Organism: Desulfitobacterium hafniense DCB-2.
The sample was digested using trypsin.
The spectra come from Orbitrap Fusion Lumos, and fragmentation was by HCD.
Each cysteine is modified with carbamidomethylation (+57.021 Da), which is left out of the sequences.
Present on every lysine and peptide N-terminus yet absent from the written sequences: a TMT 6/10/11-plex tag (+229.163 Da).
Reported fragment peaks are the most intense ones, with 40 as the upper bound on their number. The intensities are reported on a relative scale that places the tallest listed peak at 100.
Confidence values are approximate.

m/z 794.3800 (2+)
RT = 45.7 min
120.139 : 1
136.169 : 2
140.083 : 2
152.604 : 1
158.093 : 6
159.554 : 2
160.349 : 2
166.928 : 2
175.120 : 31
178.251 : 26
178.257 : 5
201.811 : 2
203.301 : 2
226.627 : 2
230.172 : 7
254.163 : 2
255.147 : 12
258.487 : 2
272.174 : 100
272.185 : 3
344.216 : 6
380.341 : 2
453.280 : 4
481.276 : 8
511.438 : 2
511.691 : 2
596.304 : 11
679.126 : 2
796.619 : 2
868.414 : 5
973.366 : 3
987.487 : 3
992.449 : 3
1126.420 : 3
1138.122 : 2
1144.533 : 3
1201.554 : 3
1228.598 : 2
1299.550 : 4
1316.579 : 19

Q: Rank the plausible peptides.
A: NHDGSQFEGDPR
Match confidence: very high, 99%

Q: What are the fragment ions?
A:
  175.120 y1
  272.174 y2
  992.449 y9
  344.216 b1
  481.276 b2
  596.304 b3
  868.414 b6
  1144.533 b8
  1201.554 b9
  1316.579 b10
  158.093 y1-NH3
  254.163 y2-H2O
  255.147 y2-NH3
  1299.550 b10-NH3
  453.280 a2
  230.172 tag ion

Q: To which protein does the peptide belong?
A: Glutamine synthetase (Dhaf_0994, B8FYG7), residues 97 to 108.